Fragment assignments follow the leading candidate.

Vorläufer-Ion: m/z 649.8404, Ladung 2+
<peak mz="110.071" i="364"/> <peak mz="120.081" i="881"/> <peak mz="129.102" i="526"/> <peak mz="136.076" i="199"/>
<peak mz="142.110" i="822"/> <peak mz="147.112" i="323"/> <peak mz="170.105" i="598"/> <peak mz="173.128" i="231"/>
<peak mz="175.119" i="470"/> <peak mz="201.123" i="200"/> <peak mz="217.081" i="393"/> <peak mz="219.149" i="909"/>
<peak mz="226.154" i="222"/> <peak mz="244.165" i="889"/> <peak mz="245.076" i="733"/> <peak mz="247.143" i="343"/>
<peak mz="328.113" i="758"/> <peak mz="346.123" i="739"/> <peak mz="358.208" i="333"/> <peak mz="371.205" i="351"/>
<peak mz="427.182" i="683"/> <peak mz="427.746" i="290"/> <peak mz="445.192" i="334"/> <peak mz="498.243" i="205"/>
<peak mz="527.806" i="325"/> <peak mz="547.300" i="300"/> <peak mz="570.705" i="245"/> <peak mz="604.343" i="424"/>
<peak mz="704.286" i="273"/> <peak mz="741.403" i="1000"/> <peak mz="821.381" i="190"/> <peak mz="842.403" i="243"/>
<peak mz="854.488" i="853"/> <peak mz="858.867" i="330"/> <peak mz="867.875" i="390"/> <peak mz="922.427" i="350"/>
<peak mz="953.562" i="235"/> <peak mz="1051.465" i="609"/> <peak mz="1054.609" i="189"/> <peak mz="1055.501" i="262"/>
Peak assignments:
147.112,y1
244.165,y2
358.208,y3
604.343,y5
741.403,y6
371.205,y6^2+
854.488,y7
427.746,y7^2+
953.562,y8
1054.609,y9
527.806,y9^2+
245.076,b2
346.123,b3
445.192,b4
842.403,b7
129.102,y1-H2O
226.154,y2-H2O
328.113,b3-H2O
427.182,b4-H2O
217.081,a2
173.128,internal-TV-CO
201.123,internal-TV
219.149,internal-FV-CO
247.143,internal-FV
498.243,internal-HFVN
110.071,H immonium
120.081,F immonium
Candidate sequences:
1. DETVIHFVNPK (secure, 99%)
Molecular formula: C59H91N15O18; Monoisotopic mass: 1297.6667 Da; Bonds covered: 9 of 10; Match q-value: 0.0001; Neutral mass: 1297.666 Da; Residues the ladder does not order: D1-E2

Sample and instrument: Organism of origin: Marchantia polymorpha. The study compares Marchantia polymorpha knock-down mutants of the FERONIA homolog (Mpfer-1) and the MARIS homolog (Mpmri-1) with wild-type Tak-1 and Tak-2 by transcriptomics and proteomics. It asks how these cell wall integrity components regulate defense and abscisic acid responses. Recorded for this sample: run type: fraction series; material: thallus with rhizoids; pooled conditions: Tak-1, Tak-2, Mpfer-1, Mpmri-1; extract: strong cation exchange fractionation; fraction: SCX fraction 7. The digesting enzyme was trypsin. Run on Q Exactive Plus, fragmented with HCD.